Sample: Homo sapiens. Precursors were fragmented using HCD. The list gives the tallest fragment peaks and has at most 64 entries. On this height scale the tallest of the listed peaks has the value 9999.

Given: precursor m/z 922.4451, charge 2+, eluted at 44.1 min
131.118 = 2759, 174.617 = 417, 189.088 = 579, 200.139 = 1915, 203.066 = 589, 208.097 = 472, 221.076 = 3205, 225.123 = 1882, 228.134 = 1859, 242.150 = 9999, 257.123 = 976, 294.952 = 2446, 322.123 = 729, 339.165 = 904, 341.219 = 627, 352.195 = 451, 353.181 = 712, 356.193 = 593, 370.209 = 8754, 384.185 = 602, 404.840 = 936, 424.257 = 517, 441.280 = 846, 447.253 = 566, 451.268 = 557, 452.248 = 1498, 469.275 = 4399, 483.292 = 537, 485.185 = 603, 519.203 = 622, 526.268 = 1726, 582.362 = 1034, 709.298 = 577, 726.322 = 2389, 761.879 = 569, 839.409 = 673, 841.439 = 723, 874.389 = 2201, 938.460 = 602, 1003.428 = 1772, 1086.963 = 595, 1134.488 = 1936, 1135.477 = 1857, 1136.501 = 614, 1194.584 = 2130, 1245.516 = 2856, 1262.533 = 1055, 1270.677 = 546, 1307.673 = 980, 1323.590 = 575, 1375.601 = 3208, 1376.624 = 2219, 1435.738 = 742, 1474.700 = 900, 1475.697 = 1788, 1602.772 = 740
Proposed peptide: LQQVLQMESHIQSTSD
Certainty: very high
Bonds covered: 12 of 15
Order not shown by the fragments: L1-Q2, S9-H10, S15-D16
Fragment matches: 189.088 = int. ST, 200.139 = int. QV-CO, 203.066 = y2-H2O, 221.076 = y2, 225.123 = b2-NH3, 228.134 = int. QV, 242.150 = b2, 257.123 = int. QQ, 322.123 = y3, 341.219 = int. QVL, 352.195 = b3-H2O, 353.181 = b3-NH3, 356.193 = int. QQV, 370.209 = b3, 441.280 = a4, 451.268 = b4-H2O, 452.248 = b4-NH3, 469.275 = b4, 519.203 = y5-H2O, 582.362 = b5, 761.879 = b13++, 874.389 = y8, 1003.428 = y9, 1134.488 = y10, 1194.584 = b10, 1245.516 = y11-NH3, 1262.533 = y11, 1307.673 = b11, 1375.601 = y12, 1435.738 = b12, 1474.700 = y13, 1602.772 = y14